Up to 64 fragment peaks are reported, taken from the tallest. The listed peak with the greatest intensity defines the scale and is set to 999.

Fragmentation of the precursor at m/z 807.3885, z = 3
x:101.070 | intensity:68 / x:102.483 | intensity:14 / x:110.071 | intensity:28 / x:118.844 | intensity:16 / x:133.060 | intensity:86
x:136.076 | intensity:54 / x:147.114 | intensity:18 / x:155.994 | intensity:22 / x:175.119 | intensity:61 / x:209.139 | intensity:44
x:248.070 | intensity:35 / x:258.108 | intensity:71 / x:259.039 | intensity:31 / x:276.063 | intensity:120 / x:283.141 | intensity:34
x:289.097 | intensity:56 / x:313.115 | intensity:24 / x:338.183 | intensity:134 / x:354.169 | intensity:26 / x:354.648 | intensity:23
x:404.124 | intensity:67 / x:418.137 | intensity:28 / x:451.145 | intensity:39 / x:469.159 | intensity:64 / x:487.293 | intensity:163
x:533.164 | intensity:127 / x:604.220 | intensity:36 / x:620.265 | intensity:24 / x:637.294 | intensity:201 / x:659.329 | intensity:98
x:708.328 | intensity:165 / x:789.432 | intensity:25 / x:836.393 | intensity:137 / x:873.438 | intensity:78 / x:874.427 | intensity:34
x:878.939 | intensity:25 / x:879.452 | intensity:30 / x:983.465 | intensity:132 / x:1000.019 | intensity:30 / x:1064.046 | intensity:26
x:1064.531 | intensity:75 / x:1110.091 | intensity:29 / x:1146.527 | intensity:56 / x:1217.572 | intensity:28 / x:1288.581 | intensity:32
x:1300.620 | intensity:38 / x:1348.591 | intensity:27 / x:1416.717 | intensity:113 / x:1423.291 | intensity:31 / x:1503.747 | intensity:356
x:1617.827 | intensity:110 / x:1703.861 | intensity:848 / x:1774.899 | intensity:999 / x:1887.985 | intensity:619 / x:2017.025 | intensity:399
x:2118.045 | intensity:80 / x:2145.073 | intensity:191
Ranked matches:
- DC[+57.0215]QELASISVGSGSRPSSDLQAR [very strong]
Molecular formula: C96H162N32O39S
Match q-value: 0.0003
Measured neutral mass: 2419.144 Da
Residues whose order the peaks leave open: D1-C2, S7-I8, G11-R15, P16-D19, L20-A22
Ions assigned: 175.119 [y(1)], 487.293 [y(4)], 873.438 [y(8)], 659.329 [y(13)(2+)], 1416.717 [y(14)], 1503.747 [y(15)], 1703.861 [y(17)], 1774.899 [y(18)], 1887.985 [y(19)], 2017.025 [y(20)], 2145.073 [y(21)], 276.063 [b(2)], 404.124 [b(3)], 533.164 [b(4)], 1300.620 [y(13)-NH3], 878.939 [y(18)-H2O(2+)], 1000.019 [y(20)-H2O(2+)], 1064.046 [y(21)-H2O(2+)], 1064.531 [y(21)-NH3(2+)], 248.070 [a(2)], 258.108 [int(QE)], 289.097 [int(C[+57.0215]Q)], 418.137 [int(C[+57.0215]QE)], 101.070 [imm Q]

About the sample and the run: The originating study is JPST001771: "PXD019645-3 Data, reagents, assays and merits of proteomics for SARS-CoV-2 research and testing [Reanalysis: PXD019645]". Cell lysates digested, peptides fractionated into many fractions (possibly stable isotope labelled), analysed by LC-MS/MS on an Orbitrap Fusion Lumos; reanalysed with MaxQuant. Sample details: material: cells. Protease used: trypsin. Instrument of acquisition: Orbitrap Fusion Lumos.